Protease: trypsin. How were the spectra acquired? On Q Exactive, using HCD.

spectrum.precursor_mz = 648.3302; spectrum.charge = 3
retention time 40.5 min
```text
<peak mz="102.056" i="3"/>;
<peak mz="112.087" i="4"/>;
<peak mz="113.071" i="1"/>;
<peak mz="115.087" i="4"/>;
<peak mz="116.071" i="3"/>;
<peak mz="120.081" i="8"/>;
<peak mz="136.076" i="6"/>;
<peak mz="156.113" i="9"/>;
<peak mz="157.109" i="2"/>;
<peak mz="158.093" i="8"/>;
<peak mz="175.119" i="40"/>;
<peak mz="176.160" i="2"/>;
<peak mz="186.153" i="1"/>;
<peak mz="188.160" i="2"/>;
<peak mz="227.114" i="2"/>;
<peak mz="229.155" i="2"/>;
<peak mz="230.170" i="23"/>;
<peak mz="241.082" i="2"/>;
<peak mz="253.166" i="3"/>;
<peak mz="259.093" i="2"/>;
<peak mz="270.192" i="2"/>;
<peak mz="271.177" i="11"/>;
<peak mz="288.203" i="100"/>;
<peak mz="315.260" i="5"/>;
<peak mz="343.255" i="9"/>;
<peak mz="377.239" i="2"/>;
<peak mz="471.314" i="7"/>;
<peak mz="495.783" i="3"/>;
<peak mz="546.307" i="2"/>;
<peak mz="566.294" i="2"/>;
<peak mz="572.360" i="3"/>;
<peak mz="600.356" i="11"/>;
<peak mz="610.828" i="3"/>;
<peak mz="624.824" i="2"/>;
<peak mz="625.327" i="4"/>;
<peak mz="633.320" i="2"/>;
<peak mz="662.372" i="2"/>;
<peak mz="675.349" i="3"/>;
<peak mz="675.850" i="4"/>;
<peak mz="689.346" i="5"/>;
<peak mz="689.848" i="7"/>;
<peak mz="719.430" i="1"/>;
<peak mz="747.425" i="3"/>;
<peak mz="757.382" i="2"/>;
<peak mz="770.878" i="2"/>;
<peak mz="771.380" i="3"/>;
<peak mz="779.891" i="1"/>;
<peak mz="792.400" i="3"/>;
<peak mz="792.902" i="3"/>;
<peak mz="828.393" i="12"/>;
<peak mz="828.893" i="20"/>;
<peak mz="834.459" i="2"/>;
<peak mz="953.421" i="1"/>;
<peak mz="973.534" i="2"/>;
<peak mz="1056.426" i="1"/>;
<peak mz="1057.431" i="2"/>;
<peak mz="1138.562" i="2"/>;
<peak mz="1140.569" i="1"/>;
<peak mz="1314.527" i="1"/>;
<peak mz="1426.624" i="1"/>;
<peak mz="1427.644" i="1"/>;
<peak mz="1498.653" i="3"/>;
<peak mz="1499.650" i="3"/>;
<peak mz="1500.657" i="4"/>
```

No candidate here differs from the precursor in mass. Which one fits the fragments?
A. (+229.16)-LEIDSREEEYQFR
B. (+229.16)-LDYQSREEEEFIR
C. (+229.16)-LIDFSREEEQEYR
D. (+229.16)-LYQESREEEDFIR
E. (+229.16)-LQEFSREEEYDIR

E, peptide (+229.16)-LQEFSREEEYDIR.

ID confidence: almost certain, 99%
Assignments:
102.056 → imm. E
112.087 → imm. R-17
120.081 → imm. F
136.076 → imm. Y
157.109 → y1-18
158.093 → y1-17
175.119 → y1
230.170 → cleaved tag
241.082 → EE-18 internal
259.093 → EE internal
270.192 → y2-18
271.177 → y2-17
288.203 → y2
315.260 → a1
343.255 → b1
471.314 → b2
495.783 → b6^2
566.294 → y4
572.360 → a3
600.356 → b3
624.824 → b8^2
689.346 → b9^2
689.848 → b9^2+i
719.430 → a4
747.425 → b4
770.878 → b10^2
771.380 → b10^2+i
828.393 → b11^2
828.893 → b11^2+i
834.459 → b5
953.421 → y7
973.534 → b6-17